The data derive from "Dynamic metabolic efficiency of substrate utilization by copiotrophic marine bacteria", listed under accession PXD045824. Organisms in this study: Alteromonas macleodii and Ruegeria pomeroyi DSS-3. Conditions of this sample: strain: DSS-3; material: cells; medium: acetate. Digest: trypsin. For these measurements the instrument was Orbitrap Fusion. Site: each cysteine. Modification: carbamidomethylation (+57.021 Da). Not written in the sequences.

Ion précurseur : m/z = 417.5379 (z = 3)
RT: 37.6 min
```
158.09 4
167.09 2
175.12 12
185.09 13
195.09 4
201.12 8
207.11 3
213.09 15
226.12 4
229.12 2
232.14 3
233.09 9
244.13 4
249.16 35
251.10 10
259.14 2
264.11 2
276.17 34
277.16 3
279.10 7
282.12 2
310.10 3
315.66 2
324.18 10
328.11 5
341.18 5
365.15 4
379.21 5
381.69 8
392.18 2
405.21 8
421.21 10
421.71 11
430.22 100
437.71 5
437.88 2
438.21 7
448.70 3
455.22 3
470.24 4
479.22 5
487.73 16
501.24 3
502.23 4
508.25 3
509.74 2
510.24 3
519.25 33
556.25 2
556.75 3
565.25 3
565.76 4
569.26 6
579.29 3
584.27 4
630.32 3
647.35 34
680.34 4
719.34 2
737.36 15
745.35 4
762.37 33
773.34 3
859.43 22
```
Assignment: LYDPDKNETR
Match confidence: 99%
Calculated mass: 1249.5939 Da
Error: -1.6 ppm
Backbone bonds with an ion: 9 of 9
Protein: Aspartyl/glutamyl-tRNA(Asn/Gln) amidotransferase subunit B (gatB, Q5LPK1)
Organism: Ruegeria pomeroyi
Residues the ladder does not order: none
Identified fragments:
```
158.09 4 [y1-17]
167.09 2 [unassigned]
175.12 12 [y1]
185.09 13 [int(DP-28)]
195.09 4 [unassigned]
201.12 8 [unassigned]
207.11 3 [unassigned]
213.09 15 [int(DP)]
226.12 4 [unassigned]
229.12 2 [unassigned]
232.14 3 [unassigned]
233.09 9 [unassigned]
244.13 4 [int(DK)]
249.16 35 [a2]
251.10 10 [int(YD-28)]
259.14 2 [unassigned]
264.11 2 [unassigned]
276.17 34 [y2]
277.16 3 [b2]
279.10 7 [int(YD)]
282.12 2 [unassigned]
310.10 3 [unassigned]
315.66 2 [y5-17^2]
324.18 10 [y5^2]
328.11 5 [int(DPD)]
341.18 5 [int(PDK)]
365.15 4 [unassigned]
379.21 5 [unassigned]
381.69 8 [y6^2]
392.18 2 [b3]
405.21 8 [y3]
421.21 10 [y7-18^2]
421.71 11 [y7-17^2]
430.22 100 [y7^2]
437.71 5 [unassigned]
437.88 2 [unassigned]
438.21 7 [unassigned]
448.70 3 [unassigned]
455.22 3 [int(PDKN)]
470.24 4 [unassigned]
479.22 5 [b8-18^2]
487.73 16 [y8^2]
501.24 3 [y4-18]
502.23 4 [y4-17]
508.25 3 [unassigned]
509.74 2 [unassigned]
510.24 3 [unassigned]
519.25 33 [y4]
556.25 2 [unassigned]
556.75 3 [unassigned]
565.25 3 [unassigned]
565.76 4 [unassigned]
569.26 6 [y9^2]
579.29 3 [unassigned]
584.27 4 [int(PDKNE)]
630.32 3 [y5-17]
647.35 34 [y5]
680.34 4 [unassigned]
719.34 2 [unassigned]
737.36 15 [unassigned]
745.35 4 [y6-17]
762.37 33 [y6]
773.34 3 [unassigned]
859.43 22 [y7]
```
Probably mixed in: VESGHGTAEFGR (3+, m/z 416.20): 229.12 (b2); 232.14 (y2); 379.21 (y3); 508.25 (y4); 579.29 (y5); 680.34 (y6); 737.36 (y7)